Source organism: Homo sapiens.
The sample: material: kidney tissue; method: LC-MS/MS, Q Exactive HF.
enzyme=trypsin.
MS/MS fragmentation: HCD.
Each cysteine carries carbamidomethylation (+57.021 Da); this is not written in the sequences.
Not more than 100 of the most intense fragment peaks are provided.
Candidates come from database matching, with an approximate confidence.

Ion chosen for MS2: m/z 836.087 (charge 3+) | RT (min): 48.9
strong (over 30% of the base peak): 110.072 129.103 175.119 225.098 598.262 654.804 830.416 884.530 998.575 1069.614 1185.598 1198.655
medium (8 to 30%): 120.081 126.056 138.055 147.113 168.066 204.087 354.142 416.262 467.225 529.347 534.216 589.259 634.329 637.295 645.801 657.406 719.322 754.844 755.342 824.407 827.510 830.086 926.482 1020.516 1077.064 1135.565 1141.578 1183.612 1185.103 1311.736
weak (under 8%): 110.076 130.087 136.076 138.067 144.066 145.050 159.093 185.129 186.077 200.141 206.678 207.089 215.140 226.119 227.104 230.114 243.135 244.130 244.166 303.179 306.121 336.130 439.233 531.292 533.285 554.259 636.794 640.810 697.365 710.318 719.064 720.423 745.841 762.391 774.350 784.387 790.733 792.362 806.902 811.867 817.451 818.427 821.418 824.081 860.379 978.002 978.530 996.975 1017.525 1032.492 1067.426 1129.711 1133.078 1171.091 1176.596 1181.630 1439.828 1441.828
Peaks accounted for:
| m/z | ion |
|---|---|
| 175.12 | y1 |
| 303.18 | y2 |
| 416.26 | y3 |
| 529.35 | y4 |
| 657.41 | y5 |
| 827.51 | y7 |
| 884.53 | y8 |
| 998.58 | y9 |
| 1069.61 | y10 |
| 1198.66 | y11 |
| 1311.74 | y12 |
| 1439.83 | y13 |
| 720.42 | y13++ |
| 926.48 | y16++ |
| 1020.52 | y18++ |
| 1077.06 | y19++ |
| 1141.58 | y20++ |
| 1185.10 | y21++ |
| 225.10 | b2 |
| 354.14 | b3 |
| 467.23 | b4 |
| 554.26 | b5 |
| 792.36 | b7 |
| 1067.43 | b9 |
| 534.22 | b9++ |
| 598.26 | b10++ |
| 654.80 | b11++ |
| 719.32 | b12++ |
| 754.84 | b13++ |
| 811.87 | b14++ |
| 1181.63 | y11-NH3 |
| 1133.08 | y20-NH3++ |
| 1176.60 | y21-NH3++ |
| 207.09 | b2-H2O |
| 336.13 | b3-H2O |
| 637.30 | b6-H2O |
| 774.35 | b7-H2O |
| 589.26 | b10-H2O++ |
| 645.80 | b11-H2O++ |
| 710.32 | b12-H2O++ |
| 745.84 | b13-H2O++ |
| 860.38 | b16-NH3++ |
| 439.23 | a4 |
| 830.09 | prec-H2O+++ |
| 830.42 | prec-NH3+++ |
| 215.14 | int(EI-CO) |
| 243.14 | int(EI) |
| 244.13 | int(DK) |
| 110.07 | imm(H) |
| 755.34 | b13++ isotope |
| 1185.60 | y21++ isotope |
Matches:
* HSEISTHCDKIEANGGLQLLQR (prob. 0.99)
Modified residues: only the fixed ones; Theoretical neutral mass: 2505.2394 Da; Explained intensity: 74%; Protein: Protein SERAC1 (SERAC1, Q96JX3); Organism: Homo sapiens; Measured neutral mass: 2505.239 Da